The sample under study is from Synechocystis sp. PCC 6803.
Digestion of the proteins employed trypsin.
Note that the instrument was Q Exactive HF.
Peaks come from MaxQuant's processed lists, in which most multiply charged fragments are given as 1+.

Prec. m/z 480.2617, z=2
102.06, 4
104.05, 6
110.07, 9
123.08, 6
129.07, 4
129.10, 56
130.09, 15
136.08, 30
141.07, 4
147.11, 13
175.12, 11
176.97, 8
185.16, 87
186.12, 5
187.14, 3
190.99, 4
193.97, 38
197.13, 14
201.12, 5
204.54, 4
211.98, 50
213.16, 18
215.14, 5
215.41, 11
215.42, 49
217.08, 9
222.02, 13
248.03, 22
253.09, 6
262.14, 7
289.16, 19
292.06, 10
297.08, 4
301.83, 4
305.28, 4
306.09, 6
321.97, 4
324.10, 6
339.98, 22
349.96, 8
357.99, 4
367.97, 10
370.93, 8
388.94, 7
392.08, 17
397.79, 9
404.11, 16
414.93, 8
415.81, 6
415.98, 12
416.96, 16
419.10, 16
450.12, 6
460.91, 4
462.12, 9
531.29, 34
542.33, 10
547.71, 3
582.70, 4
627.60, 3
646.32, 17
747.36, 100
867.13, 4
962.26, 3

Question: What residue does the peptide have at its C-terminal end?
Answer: R, that is, arginine.

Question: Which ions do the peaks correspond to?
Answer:
m/z 175.12: y1 +R
m/z 289.16: y2 +N
m/z 531.29: y4 +LE
m/z 646.32: y5 +D
m/z 747.36: y6 +T
m/z 213.16: b2 +VI
m/z 185.16: a2
m/z 102.06: imm(E)

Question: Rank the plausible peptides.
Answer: VITDLENR
Assignment confidence: probable, 95%

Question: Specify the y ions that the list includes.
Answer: y1, y2, y4, y5 and y6.